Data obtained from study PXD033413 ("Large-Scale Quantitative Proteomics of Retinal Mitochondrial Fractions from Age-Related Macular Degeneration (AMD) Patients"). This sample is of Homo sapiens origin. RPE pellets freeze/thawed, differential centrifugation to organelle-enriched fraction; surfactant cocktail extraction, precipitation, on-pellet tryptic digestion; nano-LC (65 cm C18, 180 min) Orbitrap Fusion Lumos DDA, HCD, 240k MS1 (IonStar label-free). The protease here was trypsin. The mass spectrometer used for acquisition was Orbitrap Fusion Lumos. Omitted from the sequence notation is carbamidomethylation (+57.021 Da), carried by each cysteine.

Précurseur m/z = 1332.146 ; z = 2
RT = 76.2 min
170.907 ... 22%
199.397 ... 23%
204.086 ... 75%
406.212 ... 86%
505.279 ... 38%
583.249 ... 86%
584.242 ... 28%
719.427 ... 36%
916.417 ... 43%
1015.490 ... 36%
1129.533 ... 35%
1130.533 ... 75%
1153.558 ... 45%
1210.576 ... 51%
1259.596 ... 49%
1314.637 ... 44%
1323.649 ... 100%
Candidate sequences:
1. KDDSHPVHVDNCILNAETLVCVK | fairly confident
Formula: C112H183N33O38S2
Bond coverage: 7 of 22
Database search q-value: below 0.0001
From protein: Prolyl 3-hydroxylase 1 (P3H1, Q32P28)
Organism: Homo sapiens
Measured neutral mass: 2662.277 Da
Stretches of unproven order: K1-D2, D3-H5, P6-H8, N11-L19, C21-K23
Annotated peaks:
y3 406.212
y4 505.279
y21 2+ 1210.576
b5 583.249
b8 916.417
b9 1015.490
b10 1130.533
b20 2+ 1129.533
y22-NH3 2+ 1259.596
prec-NH3 2+ 1323.649